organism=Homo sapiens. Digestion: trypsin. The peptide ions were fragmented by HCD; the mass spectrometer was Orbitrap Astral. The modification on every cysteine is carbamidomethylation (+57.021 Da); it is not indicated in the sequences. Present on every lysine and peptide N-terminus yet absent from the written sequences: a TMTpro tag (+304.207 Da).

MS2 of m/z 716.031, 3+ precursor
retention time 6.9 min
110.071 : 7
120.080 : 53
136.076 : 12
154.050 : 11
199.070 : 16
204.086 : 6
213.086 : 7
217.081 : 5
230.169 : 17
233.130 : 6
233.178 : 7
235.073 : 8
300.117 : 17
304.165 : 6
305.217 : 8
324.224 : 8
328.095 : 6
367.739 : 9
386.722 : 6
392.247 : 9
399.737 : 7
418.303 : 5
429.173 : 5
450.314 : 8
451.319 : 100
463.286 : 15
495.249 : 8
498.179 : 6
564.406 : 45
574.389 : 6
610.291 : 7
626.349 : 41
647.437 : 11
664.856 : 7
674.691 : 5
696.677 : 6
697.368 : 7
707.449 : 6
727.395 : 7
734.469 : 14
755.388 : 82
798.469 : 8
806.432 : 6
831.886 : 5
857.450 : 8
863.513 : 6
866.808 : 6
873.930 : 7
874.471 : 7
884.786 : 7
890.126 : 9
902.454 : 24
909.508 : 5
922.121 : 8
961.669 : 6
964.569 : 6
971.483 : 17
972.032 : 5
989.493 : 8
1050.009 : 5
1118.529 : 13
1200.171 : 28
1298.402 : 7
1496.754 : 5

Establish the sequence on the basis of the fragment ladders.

The precursor's neutral mass is 2145.071 Da, given m/z 716.031 and charge 3+.

y series, read from the C-terminus, starting from water plus a proton (19.018):
y1 451.319: +432.301 = K(+304.21)
y2 564.406: +113.087 = L/I
y4 798.469: +234.063 = possibly M(+15.99) + S (order not shown)
Between the last y ion and the whole peptide (MH+): 1347.61 = an open gap

b series, read from the N-terminus, starting from a proton (1.007):
b1 392.247: +391.240 = S with the terminal +304.21
b2 463.286: +71.039 = A
b3 626.349: +163.063 = Y
b4 755.388: +129.039 = E
b5 902.454: +147.066 = F
b6 989.493: +87.039 = S
b7 1118.529: +129.036 = E

From b 1118.529, y 798.469 and the neutral mass: 230.09 = possibly E + T (order not shown)

That gives SAYEFSE[230.09][234.063]LK; these steps do not settle the rest. L is written for L/I.

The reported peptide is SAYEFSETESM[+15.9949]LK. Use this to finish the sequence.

Gap 230.09 -> TE (230.090)
Gap 234.063 -> SM[+15.9949] (234.067)
Calculated mass 2145.080 Da; observed 2145.071 Da.

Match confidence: confident
Marked peaks: 451.32 [y1], 564.41 [y2], 798.47 [y4], 399.74 [y4^2], 392.25 [b1], 463.29 [b2], 626.35 [b3], 755.39 [b4], 902.45 [b5], 989.49 [b6], 1118.53 [b7], 647.44 [y3-64], 734.47 [y4-64], 367.74 [y4-64^2], 863.51 [y5-64], 909.51 [y5-18], 971.48 [b6-18], 727.40 [a4], 199.07 [int(SE-18)], 217.08 [int(SE)], 235.07 [int(SM[+15.9949])], 120.08 [immonium F], 136.08 [immonium Y], 305.22 [whole tag]